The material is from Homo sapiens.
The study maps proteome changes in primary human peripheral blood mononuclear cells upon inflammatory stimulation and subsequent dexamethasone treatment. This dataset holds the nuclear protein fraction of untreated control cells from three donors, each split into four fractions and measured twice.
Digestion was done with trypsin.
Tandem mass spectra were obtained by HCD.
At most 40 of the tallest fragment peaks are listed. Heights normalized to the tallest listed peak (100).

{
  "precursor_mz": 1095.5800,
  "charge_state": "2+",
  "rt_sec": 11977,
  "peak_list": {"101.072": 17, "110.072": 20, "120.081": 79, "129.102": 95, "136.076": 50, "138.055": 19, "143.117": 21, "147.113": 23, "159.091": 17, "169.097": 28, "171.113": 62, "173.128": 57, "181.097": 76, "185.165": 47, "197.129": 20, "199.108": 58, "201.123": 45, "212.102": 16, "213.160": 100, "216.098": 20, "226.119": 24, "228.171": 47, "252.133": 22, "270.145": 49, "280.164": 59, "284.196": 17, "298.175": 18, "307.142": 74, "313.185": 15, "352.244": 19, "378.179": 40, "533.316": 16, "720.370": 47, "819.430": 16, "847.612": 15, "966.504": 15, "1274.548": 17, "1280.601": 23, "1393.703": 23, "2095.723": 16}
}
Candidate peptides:
  IVAPTVSQ[Deamidated]INAEFVTQLAC[Carbamidomethyl]K (confidence 70%)
  IVAPTVSQINAEFVTQLAC[Carbamidomethyl]K selected as M+1 (confidence 15%)
Protein match: RNA helicase aquarius (AQR, O60306)
Location: 10-29
Species: Homo sapiens
Observed mass: 2189.145 Da
Explained peaks for the leading candidate: 213.16: b2, 129.10: y1-H2O, 120.08: Imm-F, 307.14: y2, 280.16: internal PTV-H2O, 270.15: internal APT, 720.37: y6, 185.17: a2, 378.18: y3, 147.11: y1, 1393.70: y12, 252.13: internal APT-H2O, 298.18: internal PTV, 284.20: b3, 101.07: Imm-Q, 819.43: y7, 313.19: internal QLA, 966.50: y8